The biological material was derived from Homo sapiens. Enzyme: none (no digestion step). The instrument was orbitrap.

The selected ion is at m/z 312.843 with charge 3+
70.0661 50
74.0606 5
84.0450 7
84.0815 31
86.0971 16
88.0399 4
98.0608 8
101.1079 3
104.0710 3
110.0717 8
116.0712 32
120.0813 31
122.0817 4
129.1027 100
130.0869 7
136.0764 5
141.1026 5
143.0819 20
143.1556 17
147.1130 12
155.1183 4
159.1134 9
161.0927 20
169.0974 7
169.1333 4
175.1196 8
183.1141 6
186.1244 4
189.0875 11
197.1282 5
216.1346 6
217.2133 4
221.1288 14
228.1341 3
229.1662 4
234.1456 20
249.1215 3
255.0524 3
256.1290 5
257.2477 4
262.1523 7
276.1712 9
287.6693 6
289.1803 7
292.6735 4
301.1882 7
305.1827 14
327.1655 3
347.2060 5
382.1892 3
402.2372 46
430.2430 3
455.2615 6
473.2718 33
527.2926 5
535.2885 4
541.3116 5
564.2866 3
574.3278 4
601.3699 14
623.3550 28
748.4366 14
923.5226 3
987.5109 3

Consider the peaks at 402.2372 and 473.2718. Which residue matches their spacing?
Delta = 71.0346; match: alanine (A) (residue mass 71.0371).

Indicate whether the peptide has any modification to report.
No, there is none to report.

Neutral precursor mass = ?
Result 935.507 Da; calc: (m/z − 1.00728) × 3.

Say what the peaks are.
[(70.0661, "Imm-P"), (74.0606, "y1^2"), (84.0815, "Imm-K-NH3"), (101.1079, "Imm-K"), (120.0813, "Imm-F"), (129.1027, "y1-H2O"), (130.0869, "y1-NH3"), (141.1026, "int. AP-CO"), (147.1130, "y1"), (161.0927, "a2"), (169.0974, "int. AP"), (189.0875, "b2"), (216.1346, "y2-H2O"), (228.1341, "y5-H2O^2"), (234.1456, "y2"), (256.1290, "int. PAS"), (276.1712, "int. FK"), (292.6735, "y6-NH3^2"), (301.1882, "y6^2"), (305.1827, "y3"), (327.1655, "int. APAS"), (347.2060, "int. FKA"), (402.2372, "y4"), (455.2615, "y5-H2O"), (473.2718, "y5"), (535.2885, "b5"), (601.3699, "y6"), (748.4366, "y7")]

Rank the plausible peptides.
STFKAPASK (99%)

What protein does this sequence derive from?
BAR/IMD domain-containing adapter protein 2-like 1 (BAIAP2L1, Q9UHR4), residues 460 to 468.